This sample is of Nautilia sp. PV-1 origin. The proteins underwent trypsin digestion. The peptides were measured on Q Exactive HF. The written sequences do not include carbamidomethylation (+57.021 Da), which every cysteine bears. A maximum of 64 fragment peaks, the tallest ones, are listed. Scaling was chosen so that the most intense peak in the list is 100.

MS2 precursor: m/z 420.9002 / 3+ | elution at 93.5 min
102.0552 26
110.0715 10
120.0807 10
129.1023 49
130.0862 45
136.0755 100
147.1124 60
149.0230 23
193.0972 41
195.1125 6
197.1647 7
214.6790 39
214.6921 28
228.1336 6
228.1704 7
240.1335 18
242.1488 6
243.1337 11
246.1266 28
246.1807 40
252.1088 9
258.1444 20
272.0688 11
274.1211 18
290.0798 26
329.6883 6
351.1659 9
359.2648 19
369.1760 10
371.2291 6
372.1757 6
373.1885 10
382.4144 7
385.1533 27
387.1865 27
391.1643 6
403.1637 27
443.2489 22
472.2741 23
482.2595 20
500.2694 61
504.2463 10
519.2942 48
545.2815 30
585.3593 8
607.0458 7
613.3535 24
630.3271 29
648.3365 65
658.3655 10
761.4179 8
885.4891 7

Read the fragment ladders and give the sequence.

The precursor at m/z 420.9002, charge 3+, has a neutral mass of 1259.679 Da.

From the C-terminus, the y series, with water plus one proton (19.018) as its origin:
y1 147.1124: +128.0946 = K
y2 246.1807: +99.0683 = V
y3 359.2648: +113.0841 = L/I
y4 519.2942: +160.0294 = C(+57.02)
y5 648.3365: +129.0423 = E
y6 761.4179: +113.0814 = L/I
Between the last y ion and the whole peptide (MH+): 499.27 = unidentified residues

b ions read from the N-terminal end; the starting point is a proton (1.007):
b2 258.1444: +257.1371 = possibly E + K, or R + T
b3 387.1865: +129.0421 = E
b4 500.2694: +113.0829 = L/I
b5 613.3535: +113.0841 = L/I

So far the sequence reads <257.1371>ELLECLVK, with masses in place of the unread parts. Read L as L or I.

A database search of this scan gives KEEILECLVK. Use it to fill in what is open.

The gap of 257.1371 is KE, calculated 257.138.
Its calculated mass is 1259.680 Da, and the precursor gives 1259.679.

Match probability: 99%
Peak identities:
102.0552 → immonium E
129.1023 → y1-H2O
130.0862 → y1-NH3
147.1124 → y1
228.1704 → y2-H2O
240.1335 → b2-H2O
243.1337 → EI internal
246.1266 → CL-CO internal
246.1807 → y2
258.1444 → b2
272.0688 → EC-H2O internal
274.1211 → CL internal
290.0798 → EC internal
359.2648 → y3
369.1760 → b3-H2O
372.1757 → EEI internal
373.1885 → CLV internal
385.1533 → LEC-H2O internal
387.1865 → b3
403.1637 → LEC internal
472.2741 → a4
482.2595 → b4-H2O
500.2694 → b4
519.2942 → y4
585.3593 → a5
613.3535 → b5
630.3271 → y5-H2O
648.3365 → y5
761.4179 → y6
Probable second peptide in the scan: M[+15.9949]KDIAGYGGLIHNFK, 4+, precursor 420.72. Ions: b3 391.1643, b4 504.2463, y4 545.2815, y5 658.3655, y8 885.4891